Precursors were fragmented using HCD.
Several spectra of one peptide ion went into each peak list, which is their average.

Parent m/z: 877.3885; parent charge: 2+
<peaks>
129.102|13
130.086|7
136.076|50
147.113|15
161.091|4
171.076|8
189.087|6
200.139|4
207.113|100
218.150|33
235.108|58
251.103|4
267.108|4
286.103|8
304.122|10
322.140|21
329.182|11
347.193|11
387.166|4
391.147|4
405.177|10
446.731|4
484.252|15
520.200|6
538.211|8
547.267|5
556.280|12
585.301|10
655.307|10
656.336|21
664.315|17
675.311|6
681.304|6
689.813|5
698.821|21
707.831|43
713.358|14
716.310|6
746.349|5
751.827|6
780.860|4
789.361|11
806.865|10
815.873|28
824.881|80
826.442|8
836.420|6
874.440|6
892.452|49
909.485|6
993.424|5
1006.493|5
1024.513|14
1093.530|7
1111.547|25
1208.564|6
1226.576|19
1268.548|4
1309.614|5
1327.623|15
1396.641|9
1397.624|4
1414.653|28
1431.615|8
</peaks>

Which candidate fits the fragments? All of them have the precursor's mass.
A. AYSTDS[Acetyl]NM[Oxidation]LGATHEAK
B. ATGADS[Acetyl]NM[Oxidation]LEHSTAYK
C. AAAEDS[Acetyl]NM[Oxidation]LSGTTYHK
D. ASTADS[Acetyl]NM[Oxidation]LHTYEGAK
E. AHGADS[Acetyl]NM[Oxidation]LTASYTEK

Candidate A.

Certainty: very high, 99%
Peak identities: y1-H2O (129.102); y1-NH3 (130.086); Y immonium (136.076); y1 (147.113); int(ST-CO) (161.091); int(ST-H2O) (171.076); int(ST) (189.087); y2-H2O (200.139); a2 (207.113); y2 (218.150); b2 (235.108); int(YS) (251.103); int(HE) (267.108); b3 (322.140); y3-H2O (329.182); y3 (347.193); b4-H2O (405.177); y4 (484.252); b5-H2O (520.200); b5 (538.211); y5 (585.301); y6 (656.336); y7 (713.358); y14-NH3++ (751.827); y8 (826.442); y9-CH4SO (909.485)